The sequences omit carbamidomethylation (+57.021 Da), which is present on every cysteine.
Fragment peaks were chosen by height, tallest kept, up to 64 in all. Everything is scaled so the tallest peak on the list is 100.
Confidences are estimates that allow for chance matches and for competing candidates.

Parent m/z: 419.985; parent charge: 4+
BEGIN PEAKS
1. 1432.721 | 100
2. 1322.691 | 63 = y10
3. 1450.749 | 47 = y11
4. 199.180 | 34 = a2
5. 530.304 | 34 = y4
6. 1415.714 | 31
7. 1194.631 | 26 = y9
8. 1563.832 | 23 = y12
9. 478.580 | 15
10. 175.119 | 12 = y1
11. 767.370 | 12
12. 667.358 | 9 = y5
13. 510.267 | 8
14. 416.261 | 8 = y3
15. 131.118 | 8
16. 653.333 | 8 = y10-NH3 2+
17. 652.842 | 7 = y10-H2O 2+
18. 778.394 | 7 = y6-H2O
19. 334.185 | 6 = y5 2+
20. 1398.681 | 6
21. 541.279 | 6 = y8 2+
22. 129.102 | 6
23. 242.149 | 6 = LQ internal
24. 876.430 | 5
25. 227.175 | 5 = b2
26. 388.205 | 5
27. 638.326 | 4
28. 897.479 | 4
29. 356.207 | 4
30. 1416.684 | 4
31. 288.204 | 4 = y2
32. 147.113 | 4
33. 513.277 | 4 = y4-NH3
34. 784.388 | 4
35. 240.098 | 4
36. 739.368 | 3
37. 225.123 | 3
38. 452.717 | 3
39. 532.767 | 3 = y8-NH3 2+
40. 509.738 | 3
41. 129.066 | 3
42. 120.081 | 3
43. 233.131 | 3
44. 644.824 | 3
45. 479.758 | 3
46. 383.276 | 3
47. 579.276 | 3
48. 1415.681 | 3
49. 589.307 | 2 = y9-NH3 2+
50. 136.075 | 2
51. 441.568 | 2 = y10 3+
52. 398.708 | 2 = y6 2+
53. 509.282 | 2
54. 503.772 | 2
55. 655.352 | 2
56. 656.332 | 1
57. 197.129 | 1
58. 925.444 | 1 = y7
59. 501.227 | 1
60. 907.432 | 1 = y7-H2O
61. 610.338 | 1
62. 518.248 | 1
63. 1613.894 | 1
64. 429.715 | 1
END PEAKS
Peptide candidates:
1) LLQQLREEHNQLR (99%)
Modifications: none
Elemental formula: C71H121N25O22
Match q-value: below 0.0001
Species: Sordaria macrospora

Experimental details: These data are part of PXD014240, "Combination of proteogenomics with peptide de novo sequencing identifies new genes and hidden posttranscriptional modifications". Taxonomy: Sordaria macrospora. The digest was prepared with trypsin.